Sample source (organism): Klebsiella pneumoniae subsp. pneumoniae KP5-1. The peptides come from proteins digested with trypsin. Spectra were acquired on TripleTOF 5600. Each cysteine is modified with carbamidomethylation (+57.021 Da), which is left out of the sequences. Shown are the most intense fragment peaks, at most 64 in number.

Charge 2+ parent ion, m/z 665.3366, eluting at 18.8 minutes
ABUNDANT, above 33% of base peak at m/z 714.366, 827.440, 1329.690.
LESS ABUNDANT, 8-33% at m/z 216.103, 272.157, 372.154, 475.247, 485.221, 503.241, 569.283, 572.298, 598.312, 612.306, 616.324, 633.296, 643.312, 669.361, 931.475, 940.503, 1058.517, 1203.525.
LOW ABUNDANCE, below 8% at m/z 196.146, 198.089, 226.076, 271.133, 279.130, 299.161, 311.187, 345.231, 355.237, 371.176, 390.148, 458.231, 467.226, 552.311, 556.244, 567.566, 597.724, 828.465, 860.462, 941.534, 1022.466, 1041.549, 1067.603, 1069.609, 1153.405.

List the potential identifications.
SSSQILAADGQPR
Assignment confidence: firm, 99%

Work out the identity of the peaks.
| m/z | ion |
|---|---|
| 572.298 | y5 |
| 643.312 | y6 +A |
| 714.366 | y7 +A |
| 827.440 | y8 +L |
| 940.503 | y9 +I |
| 390.148 | b4 |
| 503.241 | b5 +I |
| 616.324 | b6 +L |
| 1058.517 | b11 |
| 569.283 | y11-H2O²⁺ |
| 372.154 | b4-H2O |
| 485.221 | b5-H2O |
| 598.312 | b6-H2O |
| 669.361 | b7-H2O |
| 475.247 | a5 |
| 355.237 | int(QIL) |